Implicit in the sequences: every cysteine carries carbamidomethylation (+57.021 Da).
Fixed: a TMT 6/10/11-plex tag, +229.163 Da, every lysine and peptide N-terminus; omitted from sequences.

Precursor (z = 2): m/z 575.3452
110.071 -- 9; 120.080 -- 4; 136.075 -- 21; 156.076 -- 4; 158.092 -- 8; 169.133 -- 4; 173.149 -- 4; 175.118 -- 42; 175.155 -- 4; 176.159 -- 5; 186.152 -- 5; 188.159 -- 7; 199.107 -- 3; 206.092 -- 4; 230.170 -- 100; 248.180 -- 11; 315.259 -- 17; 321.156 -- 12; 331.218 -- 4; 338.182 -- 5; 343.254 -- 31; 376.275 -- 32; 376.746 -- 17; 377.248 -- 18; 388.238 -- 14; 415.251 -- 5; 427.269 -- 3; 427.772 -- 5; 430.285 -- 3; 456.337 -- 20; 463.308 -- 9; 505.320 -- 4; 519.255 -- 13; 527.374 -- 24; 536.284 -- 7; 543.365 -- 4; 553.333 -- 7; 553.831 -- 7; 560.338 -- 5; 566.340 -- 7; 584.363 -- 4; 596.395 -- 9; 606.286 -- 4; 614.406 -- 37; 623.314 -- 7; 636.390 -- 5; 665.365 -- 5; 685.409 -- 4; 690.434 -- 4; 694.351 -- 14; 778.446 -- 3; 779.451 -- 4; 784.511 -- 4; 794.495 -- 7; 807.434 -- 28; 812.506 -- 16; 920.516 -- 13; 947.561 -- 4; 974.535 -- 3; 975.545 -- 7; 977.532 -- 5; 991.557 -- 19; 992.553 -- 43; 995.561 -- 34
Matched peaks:
y1 +R	175.118
y2 +Y	338.182
y4 +PT	536.284
y5 +S	623.314
y6 +A	694.351
y7 +L	807.434
b1 +L	343.254
b2 +L	456.337
b3 +A	527.374
b4 +S	614.406
b6 +PT	812.506
y1-NH3	158.092
y2-NH3	321.156
y4-NH3	519.255
y5-NH3	606.286
b4-H2O	596.395
b6-H2O	794.495
a1	315.259
a6	784.511
precursor-H2O 2+	566.340
internal PT	199.107
Y immonium	136.075
whole tag	230.170
Proposed sequence: LLASPTYR (confidence 99%)
Formula: C50[13C]4H89N12[15N]O14 | Theoretical neutral mass: 1148.6756 Da | Error: +0.2 ppm | Protein: Ribosome biogenesis protein SLX9 homolog (Slx9, P58468) | Residues: 189-196 | Protein's organism: Mus musculus | Neutral mass: 1148.676 Da | Order not shown by the fragments: P5-T6

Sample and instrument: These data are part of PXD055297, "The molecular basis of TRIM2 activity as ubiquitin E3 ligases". The study's record names Homo sapiens and Mus musculus. Sample conditions: method: TMT isobaric labelling, high pH reversed-phase fractionation, nanoLC-MS/MS DDA; fraction: fraction 3. Proteolytic enzyme: trypsin. Spectra were acquired by HCD fragmentation.